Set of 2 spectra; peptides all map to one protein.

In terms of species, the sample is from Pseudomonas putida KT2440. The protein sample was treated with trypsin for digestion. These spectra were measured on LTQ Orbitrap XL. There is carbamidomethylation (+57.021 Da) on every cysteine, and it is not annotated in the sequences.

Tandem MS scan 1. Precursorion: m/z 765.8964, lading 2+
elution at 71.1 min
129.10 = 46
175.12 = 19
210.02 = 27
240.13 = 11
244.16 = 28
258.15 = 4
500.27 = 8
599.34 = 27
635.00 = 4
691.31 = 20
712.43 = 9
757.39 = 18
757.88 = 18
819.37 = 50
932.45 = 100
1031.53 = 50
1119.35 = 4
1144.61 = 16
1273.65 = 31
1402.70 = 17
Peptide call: KEELVIQSEHYR
Probability correct: 0.99
Interpreted peaks: 175.12 [y1] | 691.31 [y5] | 819.37 [y6] | 932.45 [y7] | 1031.53 [y8] | 1144.61 [y9] | 1273.65 [y10] | 1402.70 [y11] | 258.15 [b2] | 500.27 [b4] | 599.34 [b5] | 712.43 [b6] | 240.13 [b2-H2O] | 757.39 [prec-NH3++]

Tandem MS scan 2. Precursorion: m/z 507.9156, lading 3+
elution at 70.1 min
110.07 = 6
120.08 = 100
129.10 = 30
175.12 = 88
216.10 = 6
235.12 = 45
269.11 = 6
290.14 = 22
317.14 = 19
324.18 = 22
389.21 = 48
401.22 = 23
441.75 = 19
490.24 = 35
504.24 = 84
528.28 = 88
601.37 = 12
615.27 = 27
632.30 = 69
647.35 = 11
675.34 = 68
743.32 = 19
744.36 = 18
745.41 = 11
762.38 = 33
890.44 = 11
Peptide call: LREEFSQQDVDR
Probability correct: 0.99
Interpreted peaks: 175.12 [y1] | 290.14 [y2] | 389.21 [y3] | 504.24 [y4] | 632.30 [y5] | 528.28 [b4] | 675.34 [b5] | 762.38 [b6] | 890.44 [b7] | 615.27 [y5-NH3] | 743.32 [y6-NH3] | 744.36 [b6-H2O] | 647.35 [a5] | 216.10 [int(SQ)] | 120.08 [immonium F]

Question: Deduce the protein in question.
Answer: Chromosome partitioning protein ParA (PP_0693, Q88Q05).

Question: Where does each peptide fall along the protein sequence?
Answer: KEELVIQSEHYR (286-297), LREEFSQQDVDR (405-416).

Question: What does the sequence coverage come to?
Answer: covered=24; length=943 residues; coverage=3%